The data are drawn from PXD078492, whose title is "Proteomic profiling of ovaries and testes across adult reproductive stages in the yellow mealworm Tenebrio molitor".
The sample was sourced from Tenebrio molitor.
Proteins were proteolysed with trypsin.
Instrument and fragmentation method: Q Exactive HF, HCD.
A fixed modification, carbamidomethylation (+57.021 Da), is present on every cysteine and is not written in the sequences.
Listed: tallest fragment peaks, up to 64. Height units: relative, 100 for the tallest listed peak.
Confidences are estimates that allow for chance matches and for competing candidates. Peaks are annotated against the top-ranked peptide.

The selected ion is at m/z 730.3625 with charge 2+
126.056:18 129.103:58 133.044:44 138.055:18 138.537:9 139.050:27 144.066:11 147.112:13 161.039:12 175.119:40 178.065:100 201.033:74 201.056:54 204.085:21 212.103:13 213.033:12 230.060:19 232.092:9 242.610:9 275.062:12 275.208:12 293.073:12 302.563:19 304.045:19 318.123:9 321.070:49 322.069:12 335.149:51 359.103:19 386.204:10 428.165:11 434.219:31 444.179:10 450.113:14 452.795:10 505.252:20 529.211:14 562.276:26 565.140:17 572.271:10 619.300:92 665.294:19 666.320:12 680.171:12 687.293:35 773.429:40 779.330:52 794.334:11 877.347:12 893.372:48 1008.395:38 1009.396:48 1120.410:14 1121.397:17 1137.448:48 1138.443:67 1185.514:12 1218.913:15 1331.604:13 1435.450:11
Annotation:
y1 +K	147.112
y2 +K	275.208
y6	773.429
y12 2+	666.320
b4	386.204
b6 +GE	572.271
b7 +D	687.293
b11	1185.514
y1-H2O	129.103
b7-H2O 2+	335.149
Likeliest peptide: KAGEGEDPSQWKK
Confidence: fairly high, 90%
Chemical formula: C63H98N18O22 | Explained intensity: 16% | Bonds covered: 6 of 12 | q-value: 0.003 | Species: Tenebrio molitor | Measured neutral mass: 1458.710 Da | Order taken from the database: A2-E4, G5-E6, P8-W11